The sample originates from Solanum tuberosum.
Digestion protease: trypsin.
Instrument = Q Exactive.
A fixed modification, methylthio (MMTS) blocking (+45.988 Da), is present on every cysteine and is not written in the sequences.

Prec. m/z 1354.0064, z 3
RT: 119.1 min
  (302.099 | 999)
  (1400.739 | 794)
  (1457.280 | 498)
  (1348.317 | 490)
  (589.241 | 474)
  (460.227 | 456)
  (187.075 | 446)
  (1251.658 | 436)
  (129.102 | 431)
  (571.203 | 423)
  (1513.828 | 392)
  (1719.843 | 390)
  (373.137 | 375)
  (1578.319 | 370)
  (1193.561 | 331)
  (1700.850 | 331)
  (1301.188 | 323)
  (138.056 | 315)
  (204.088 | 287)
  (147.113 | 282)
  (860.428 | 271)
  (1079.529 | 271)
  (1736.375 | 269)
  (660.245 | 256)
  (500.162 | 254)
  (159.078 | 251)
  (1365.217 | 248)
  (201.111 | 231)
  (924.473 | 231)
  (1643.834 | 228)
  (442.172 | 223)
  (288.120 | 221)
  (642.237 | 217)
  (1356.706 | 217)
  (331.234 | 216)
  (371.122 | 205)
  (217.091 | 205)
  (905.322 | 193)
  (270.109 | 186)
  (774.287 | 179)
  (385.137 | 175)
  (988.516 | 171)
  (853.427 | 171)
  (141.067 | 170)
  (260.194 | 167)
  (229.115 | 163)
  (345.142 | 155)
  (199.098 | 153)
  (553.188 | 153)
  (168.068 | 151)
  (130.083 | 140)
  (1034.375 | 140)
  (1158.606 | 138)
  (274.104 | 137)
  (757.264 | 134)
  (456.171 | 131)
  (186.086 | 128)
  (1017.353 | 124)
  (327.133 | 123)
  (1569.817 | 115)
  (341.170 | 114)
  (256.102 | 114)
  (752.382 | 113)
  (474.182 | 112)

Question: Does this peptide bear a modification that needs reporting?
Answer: No, none.

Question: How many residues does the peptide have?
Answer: Its length is 37 residues.

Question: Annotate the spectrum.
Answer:
- 147.113: y1
- 260.194: y2
- 331.234: y3
- 752.382: y6
- 853.427: y7
- 1079.529: y9
- 1193.561: y10
- 1719.843: y15
- 860.428: y15++
- 924.473: y16++
- 988.516: y17++
- 1158.606: y20++
- 1251.658: y22++
- 1301.188: y23++
- 1365.217: y24++
- 1400.739: y25++
- 1457.280: y26++
- 1513.828: y27++
- 1578.319: y28++
- 1643.834: y29++
- 187.075: b2
- 302.099: b3
- 373.137: b4
- 660.245: b7
- 774.287: b8
- 905.322: b9
- 1034.375: b10
- 1736.375: b32++
- 129.102: y1-H2O
- 1356.706: y24-NH3++
- 1569.817: y28-NH3++
- 571.203: b6-H2O
- 642.237: b7-H2O
- 757.264: b8-NH3
- 1017.353: b10-NH3
- 159.078: a2
- 274.104: a3
- 345.142: a4
- 1348.317: precursor-NH3+++
- 186.086: int AN
- 270.109: int ASE-H2O
- 288.120: int ASE
- 456.171: int DNPE

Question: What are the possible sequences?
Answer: ADDASEANMELLAQVGENLLKKPVSKDNPETYEEALK
Match confidence: very strong, 99%

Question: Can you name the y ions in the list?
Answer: y1, y2, y3, y6, y7, y9, y10, y15, y16, y17, y20, y22, y23, y24, y25, y26, y27, y28 and y29.